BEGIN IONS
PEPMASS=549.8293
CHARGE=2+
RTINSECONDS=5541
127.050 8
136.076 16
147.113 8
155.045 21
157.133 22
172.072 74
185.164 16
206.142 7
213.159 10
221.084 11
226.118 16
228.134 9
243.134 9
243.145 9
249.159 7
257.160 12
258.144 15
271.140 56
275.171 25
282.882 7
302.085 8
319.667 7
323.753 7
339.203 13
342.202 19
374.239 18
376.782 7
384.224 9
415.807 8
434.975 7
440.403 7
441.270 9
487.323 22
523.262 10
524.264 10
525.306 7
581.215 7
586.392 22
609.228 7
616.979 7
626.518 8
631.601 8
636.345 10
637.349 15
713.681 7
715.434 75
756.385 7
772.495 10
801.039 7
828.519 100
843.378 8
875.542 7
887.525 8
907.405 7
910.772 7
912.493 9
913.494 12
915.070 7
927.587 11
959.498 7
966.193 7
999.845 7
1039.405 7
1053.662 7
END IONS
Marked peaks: y1 +K at 147.113, y2 +Q at 275.171, y3 +V at 374.239, y4 +L at 487.323, y5 +V at 586.392, y6 +E at 715.434, y7 +L at 828.519, y8 +V at 927.587, b2 +GN at 172.072, b3 +V at 271.140, b4 +L at 384.224, y2-18 at 257.160, y2-17 at 258.144, b2-17 at 155.045, a3 at 243.145, VL-28 internal at 185.164, VL internal at 213.159, VQ internal at 228.134, LE internal at 243.134, VLE internal at 342.202, VLEV internal at 441.270
Plausible peptides:
1) GNVLEVLVQK: 99%
Modifications: none | Chemical formula: C49H87N13O15 | Monoisotopic mass: 1097.6445 Da | Matched intensity: 59% | From protein: Uncharacterized protein (CHLRE_09g409350v5, A0A2K3DFI2) | Organism: Chlamydomonas reinhardtii | Observed mass: 1097.644 Da | Order not fixed by the main ion series: G1-N2

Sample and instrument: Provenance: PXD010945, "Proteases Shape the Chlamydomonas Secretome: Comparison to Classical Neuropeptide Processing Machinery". Material from Chlamydomonas reinhardtii was analysed. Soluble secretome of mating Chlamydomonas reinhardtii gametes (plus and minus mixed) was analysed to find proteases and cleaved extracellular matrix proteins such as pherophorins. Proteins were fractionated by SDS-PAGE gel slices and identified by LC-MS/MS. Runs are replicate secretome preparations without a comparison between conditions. Sample details: material: soluble secretome of mating gametes; extract: SDS-PAGE gel slice, tryptic digest. Protein cleavage by trypsin. Source instrument: Orbitrap Fusion.